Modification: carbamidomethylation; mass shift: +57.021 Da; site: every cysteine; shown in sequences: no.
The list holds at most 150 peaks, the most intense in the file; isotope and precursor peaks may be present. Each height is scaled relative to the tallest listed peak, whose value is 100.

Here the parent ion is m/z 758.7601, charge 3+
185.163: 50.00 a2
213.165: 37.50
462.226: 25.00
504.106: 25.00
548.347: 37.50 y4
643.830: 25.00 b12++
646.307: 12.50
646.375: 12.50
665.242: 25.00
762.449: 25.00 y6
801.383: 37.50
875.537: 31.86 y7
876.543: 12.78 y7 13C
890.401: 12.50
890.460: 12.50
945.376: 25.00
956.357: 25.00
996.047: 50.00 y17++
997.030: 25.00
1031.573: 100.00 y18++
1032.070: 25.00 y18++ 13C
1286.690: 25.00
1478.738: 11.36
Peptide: VLAGEFKPNCGLIIVDFLIR (0.90)
Formula: C106H172N26O27S | Precursor error: -0.9 ppm | Backbone bonds with an ion: 6 of 19 | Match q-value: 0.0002 | Residues whose order the peaks leave open: V1-L2, G4-L12, V15-D16, F17-R20

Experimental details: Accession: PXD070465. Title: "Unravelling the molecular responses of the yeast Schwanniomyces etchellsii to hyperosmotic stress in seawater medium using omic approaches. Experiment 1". Conditions of this sample: organism: Schwanniomyces etchellsii; strain: CECT 11406; material: yeast cells. Peptides were produced with trypsin as the protease. Run on TripleTOF 6600+.